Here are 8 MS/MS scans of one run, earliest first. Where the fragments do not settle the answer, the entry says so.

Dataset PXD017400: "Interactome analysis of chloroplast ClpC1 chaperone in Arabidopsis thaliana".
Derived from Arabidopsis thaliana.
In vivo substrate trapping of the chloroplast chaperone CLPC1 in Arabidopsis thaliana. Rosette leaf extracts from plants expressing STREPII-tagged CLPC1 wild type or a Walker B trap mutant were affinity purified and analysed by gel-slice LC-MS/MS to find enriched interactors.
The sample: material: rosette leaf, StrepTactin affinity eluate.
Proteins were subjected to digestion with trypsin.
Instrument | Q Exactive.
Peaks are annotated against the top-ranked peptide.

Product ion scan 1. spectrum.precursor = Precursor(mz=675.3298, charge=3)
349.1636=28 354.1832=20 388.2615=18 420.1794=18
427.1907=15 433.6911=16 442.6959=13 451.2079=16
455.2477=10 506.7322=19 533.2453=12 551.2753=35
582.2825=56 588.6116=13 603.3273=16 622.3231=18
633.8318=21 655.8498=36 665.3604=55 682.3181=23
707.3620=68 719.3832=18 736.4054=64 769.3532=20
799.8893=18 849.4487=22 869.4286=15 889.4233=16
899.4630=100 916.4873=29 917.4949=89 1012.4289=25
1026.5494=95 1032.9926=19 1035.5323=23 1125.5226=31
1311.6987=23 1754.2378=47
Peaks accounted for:
| m/z | ion |
|---|---|
| 388.2615 | y4 |
| 665.3604 | y6 |
| 736.4054 | y7 |
| 899.4630 | y8 |
| 682.3181 | b6 |
| 769.3532 | b7 |
| 442.6959 | b8²⁺ |
| 1012.4289 | b9 |
| 1125.5226 | b10 |
| 719.3832 | y7-NH3 |
| 433.6911 | b8-H2O²⁺ |
Call: KDHSDVSN[Deamidated]QLYANYAIGK
Probability: 0.85
Modifications: deamidation on N8
Calculated monoisotopic mass: 2022.9647 Da
Error: +1.4 ppm
Backbone bonds with an ion: 8 of 17
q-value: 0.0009

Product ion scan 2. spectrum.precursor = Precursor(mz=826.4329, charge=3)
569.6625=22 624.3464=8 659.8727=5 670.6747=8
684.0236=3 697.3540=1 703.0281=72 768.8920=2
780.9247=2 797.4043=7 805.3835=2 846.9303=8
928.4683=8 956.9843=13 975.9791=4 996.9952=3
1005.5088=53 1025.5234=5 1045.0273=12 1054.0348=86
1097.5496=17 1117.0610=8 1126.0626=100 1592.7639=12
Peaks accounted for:
| m/z | ion |
|---|---|
| 768.8920 | y13²⁺ |
| 797.4043 | y14²⁺ |
| 846.9303 | y15²⁺ |
| 928.4683 | y16²⁺ |
| 956.9843 | y17²⁺ |
| 1005.5088 | y18²⁺ |
| 1054.0348 | y19²⁺ |
| 1097.5496 | y20²⁺ |
| 1126.0626 | y21²⁺ |
| 996.9952 | y18-NH3²⁺ |
| 1045.0273 | y19-H2O²⁺ |
| 1117.0610 | y21-H2O²⁺ |
Call: LIGSPPGYVGYTE[Carbamidomethyl]GGQLTEAVRR
Probability: 0.20
Alternative assignments: LIGSPPGYVGYTEGGQLTE[Carbamidomethyl]AVRR [0.15]
These differ only in where the modification sits.

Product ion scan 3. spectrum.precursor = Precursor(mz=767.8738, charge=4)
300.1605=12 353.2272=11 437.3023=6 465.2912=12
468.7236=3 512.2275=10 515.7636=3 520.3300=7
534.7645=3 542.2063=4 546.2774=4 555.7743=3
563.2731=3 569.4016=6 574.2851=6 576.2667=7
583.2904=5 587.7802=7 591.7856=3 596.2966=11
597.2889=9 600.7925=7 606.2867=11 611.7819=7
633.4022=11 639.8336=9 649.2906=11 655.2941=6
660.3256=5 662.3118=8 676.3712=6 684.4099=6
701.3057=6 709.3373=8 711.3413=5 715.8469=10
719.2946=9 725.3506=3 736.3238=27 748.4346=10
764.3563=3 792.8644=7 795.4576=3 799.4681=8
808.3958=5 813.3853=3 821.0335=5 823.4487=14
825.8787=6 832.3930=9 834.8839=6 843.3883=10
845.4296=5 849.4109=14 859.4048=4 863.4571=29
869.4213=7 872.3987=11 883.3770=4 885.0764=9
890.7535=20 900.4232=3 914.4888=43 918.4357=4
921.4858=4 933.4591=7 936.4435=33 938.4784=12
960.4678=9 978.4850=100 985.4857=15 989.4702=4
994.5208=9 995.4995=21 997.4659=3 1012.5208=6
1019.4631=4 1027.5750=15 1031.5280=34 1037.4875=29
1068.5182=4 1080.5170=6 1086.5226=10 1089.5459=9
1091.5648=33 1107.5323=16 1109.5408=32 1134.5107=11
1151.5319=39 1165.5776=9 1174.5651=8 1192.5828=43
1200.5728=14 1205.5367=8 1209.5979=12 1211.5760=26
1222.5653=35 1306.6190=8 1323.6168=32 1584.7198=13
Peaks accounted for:
| m/z | ion |
|---|---|
| 512.2275 | y3 |
| 649.2906 | y4 |
| 736.3238 | y5 |
| 849.4109 | y6 |
| 936.4435 | y7 |
| 468.7236 | y7²⁺ |
| 1037.4875 | y8 |
| 1151.5319 | y9 |
| 576.2667 | y9²⁺ |
| 1222.5653 | y10 |
| 611.7819 | y10²⁺ |
| 1323.6168 | y11 |
| 662.3118 | y11²⁺ |
| 764.3563 | y13²⁺ |
| 1584.7198 | y14 |
| 792.8644 | y14²⁺ |
| 843.3883 | y15²⁺ |
| 890.7535 | y23³⁺ |
| 300.1605 | b3 |
| 1107.5323 | b10 |
| 719.2946 | y5-NH3 |
| 832.3930 | y6-NH3 |
| 918.4357 | y7-H2O |
| 1019.4631 | y8-H2O |
| 1134.5107 | y9-NH3 |
| 1205.5367 | y10-NH3 |
| 834.8839 | y15-NH3²⁺ |
| 1089.5459 | b10-H2O |
| 709.3373 | internal PIVM[Oxidation]HD |
Call: ELGVPIVM[Oxidation]HDYLTGGFTANTSLSHYC[Carbamidomethyl]R[Methyl]
Probability: 0.85
Modifications: oxidation on M8, carbamidomethylation on C26 and methylation on R27
Calculated monoisotopic mass: 3067.4532 Da
Error: +4.2 ppm
Backbone bonds with an ion: 15 of 26
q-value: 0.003

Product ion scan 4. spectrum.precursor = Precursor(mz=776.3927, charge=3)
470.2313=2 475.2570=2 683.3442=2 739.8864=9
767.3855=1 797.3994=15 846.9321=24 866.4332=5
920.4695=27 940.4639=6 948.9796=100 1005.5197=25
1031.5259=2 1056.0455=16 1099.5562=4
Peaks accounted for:
| m/z | ion |
|---|---|
| 866.4332 | y6 |
| 683.3442 | y10²⁺ |
| 739.8864 | y11²⁺ |
| 797.3994 | y12²⁺ |
| 846.9321 | y13²⁺ |
| 920.4695 | y14²⁺ |
| 948.9796 | y15²⁺ |
| 1005.5197 | y16²⁺ |
| 1056.0455 | y17²⁺ |
| 1099.5562 | y18²⁺ |
| 940.4639 | y15-NH3²⁺ |
| 470.2313 | b5-H2O |
| 475.2570 | internal FVDL |
Call: ESTLGFVDLLRDDYVEK[Carbamidomethyl]DR
Probability: 0.50
Alternative assignments: ESTLGFVDLLRDDYVEKD[Carbamidomethyl]R [0.15]; ESTLGFVDLLRDDYVE[Carbamidomethyl]KDR [0.05]
These differ only in where the modification sits.

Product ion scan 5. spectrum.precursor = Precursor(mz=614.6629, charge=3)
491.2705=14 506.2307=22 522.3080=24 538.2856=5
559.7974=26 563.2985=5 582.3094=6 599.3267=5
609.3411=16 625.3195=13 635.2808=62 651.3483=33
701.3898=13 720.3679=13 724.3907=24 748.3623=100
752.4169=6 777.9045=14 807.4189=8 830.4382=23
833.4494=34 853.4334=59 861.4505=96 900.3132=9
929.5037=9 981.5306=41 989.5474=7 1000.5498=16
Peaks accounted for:
| m/z | ion |
|---|---|
| 538.2856 | y4 |
| 625.3195 | y5 |
| 724.3907 | y6 |
| 853.4334 | y7 |
| 981.5306 | y8 |
| 491.2705 | y8²⁺ |
| 506.2307 | b4 |
| 635.2808 | b5 |
| 748.3623 | b6 |
| 861.4505 | b7 |
| 989.5474 | b8 |
| 559.7974 | b9²⁺ |
| 609.3411 | b10²⁺ |
| 720.3679 | a6 |
| 833.4494 | a7 |
Call: ARYDEIIKEVSS[Formyl]YLK
Probability: 0.70
Alternative assignments: ARYDEIIKEVS[Formyl]SYLK [0.15]
These differ only in where the modification sits.

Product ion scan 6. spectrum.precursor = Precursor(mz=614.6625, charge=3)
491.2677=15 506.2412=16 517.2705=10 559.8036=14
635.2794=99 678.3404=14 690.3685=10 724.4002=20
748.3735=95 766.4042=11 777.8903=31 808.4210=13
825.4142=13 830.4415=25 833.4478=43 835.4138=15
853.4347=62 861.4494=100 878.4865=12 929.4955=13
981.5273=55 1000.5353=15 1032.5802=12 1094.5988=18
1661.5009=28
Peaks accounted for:
| m/z | ion |
|---|---|
| 724.4002 | y6 |
| 853.4347 | y7 |
| 981.5273 | y8 |
| 491.2677 | y8²⁺ |
| 1094.5988 | y9 |
| 506.2412 | b4 |
| 635.2794 | b5 |
| 748.3735 | b6 |
| 861.4494 | b7 |
| 559.8036 | b9²⁺ |
| 835.4138 | y7-H2O |
Call: ARYDEIIKEVS[Formyl]SYLK
Probability: 0.20
Alternative assignments: ARYDEIIKEVSS[Formyl]YLK [0.20]
These differ only in where the modification sits.

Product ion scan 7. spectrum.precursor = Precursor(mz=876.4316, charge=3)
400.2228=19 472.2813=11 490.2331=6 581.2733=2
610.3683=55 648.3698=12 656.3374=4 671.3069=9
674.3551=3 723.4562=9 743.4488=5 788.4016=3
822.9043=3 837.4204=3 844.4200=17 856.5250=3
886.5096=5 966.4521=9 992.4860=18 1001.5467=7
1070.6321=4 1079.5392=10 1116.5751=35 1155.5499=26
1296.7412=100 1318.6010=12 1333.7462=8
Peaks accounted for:
| m/z | ion |
|---|---|
| 400.2228 | y3 |
| 610.3683 | y5 |
| 723.4562 | y6 |
| 886.5096 | y7 |
| 1001.5467 | y8 |
| 1116.5751 | y9 |
| 1155.5499 | y19²⁺ |
| 674.3551 | b5 |
| 837.4204 | b6 |
| 966.4521 | b7 |
| 1079.5392 | b8 |
| 671.3069 | b10²⁺ |
| 822.9043 | y14-NH3²⁺ |
| 656.3374 | b5-H2O |
Call: W[Dioxidation]VDKIYELM[Oxidation]DAVDDYIPIPQR
Probability: 0.85
Modifications: dioxidation on W1 and oxidation on M9
Calculated monoisotopic mass: 2626.2625 Da
Error: +4.0 ppm
Backbone bonds with an ion: 12 of 20
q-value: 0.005

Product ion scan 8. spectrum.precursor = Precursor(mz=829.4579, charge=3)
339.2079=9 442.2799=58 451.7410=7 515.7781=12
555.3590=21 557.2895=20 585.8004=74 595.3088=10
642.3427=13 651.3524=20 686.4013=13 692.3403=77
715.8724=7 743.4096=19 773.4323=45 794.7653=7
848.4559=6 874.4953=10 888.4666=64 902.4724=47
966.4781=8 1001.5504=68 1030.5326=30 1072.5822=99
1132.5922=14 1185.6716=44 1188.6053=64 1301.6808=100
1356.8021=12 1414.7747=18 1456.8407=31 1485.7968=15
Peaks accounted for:
| m/z | ion |
|---|---|
| 442.2799 | y4 |
| 555.3590 | y5 |
| 686.4013 | y6 |
| 773.4323 | y7 |
| 888.4666 | y8 |
| 1001.5504 | y9 |
| 1072.5822 | y10 |
| 1185.6716 | y11 |
| 1456.8407 | y14 |
| 692.3403 | b5 |
| 902.4724 | b7 |
| 451.7410 | b7²⁺ |
| 1030.5326 | b8 |
| 515.7781 | b8²⁺ |
| 1188.6053 | b10 |
| 1301.6808 | b11 |
| 651.3524 | b11²⁺ |
| 1414.7747 | b12 |
| 1485.7968 | b13 |
| 743.4096 | b13²⁺ |
| 557.2895 | b9-H2O²⁺ |
| 585.8004 | b10-H2O²⁺ |
| 642.3427 | b11-H2O²⁺ |
| 848.4559 | b15-H2O²⁺ |
Call: RSVYE[Carbamidomethyl]PLQTGLIAIDSMIPIGR
Probability: 0.40
Alternative assignments: [Carbamidomethyl]-RSVYEPLQTGLIAIDSMIPIGR [0.30]
These differ only in where the modification sits.